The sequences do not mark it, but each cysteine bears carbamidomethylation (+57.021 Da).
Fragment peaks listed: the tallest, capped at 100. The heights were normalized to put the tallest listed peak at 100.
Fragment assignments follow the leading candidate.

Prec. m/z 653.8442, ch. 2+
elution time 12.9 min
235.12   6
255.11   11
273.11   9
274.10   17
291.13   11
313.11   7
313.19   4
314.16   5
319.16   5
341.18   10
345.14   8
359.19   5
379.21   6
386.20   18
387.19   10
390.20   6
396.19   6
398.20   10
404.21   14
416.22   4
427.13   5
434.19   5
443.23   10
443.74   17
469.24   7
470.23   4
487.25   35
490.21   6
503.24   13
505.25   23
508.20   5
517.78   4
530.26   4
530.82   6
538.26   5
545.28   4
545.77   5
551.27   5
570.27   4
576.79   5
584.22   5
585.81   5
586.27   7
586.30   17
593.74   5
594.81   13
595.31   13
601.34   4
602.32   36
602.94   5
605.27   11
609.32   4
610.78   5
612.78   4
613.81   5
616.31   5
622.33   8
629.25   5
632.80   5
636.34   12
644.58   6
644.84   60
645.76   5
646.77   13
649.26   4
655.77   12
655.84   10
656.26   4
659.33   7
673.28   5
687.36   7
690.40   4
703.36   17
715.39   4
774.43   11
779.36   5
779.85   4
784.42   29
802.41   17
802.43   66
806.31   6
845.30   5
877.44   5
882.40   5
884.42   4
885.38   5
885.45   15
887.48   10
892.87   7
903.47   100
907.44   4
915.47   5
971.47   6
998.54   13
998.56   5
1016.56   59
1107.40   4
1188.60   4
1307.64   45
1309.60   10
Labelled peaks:
y3 +NGT 291.13
y4 +L 404.21
y5 +T 505.25
b4 416.22
b5 +S 503.24
b6 +V 602.32
b7 +T 703.36
b8 +V 802.43
b9 +T 903.47
b10 +L 1016.56
y3-H2O 273.11
y3-NH3 274.10
y4-H2O 386.20
y4-NH3 387.19
y5-H2O 487.25
y7-H2O 687.36
b4-H2O 398.20
b8-H2O 784.42
b9-H2O 885.45
b9-H2O 2+ 443.23
b9-NH3 2+ 443.74
b10-H2O 998.56
b12-NH3 2+ 585.81
a8 774.43
precursor-H2O 2+ 644.84
Rank 1: KGTESVTVTLNGT
Est. probability: 99%
Formula: C54H95N15O22; Intensity explained: 53%; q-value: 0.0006; From protein: Outer membrane autotransporter barrel domain protein (Amuc_0687, B2UPY9); Position in protein: 613-625; Protein's organism: Akkermansia muciniphila; Peptide ends: one end was not made by the enzyme; Residues whose order the peaks leave open: K1-E4, N11-T13

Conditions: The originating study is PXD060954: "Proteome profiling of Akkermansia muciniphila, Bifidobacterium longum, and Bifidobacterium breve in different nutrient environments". The sample material stems from Akkermansia muciniphila ATCC BAA-835. Experimental condition: strain: ATCC BAA-835; treatment: monoculture; medium: BHI base medium; material: cell pellet; time: 24 h. The protease here was trypsin. Measurements were performed with timsTOF Pro as the instrument.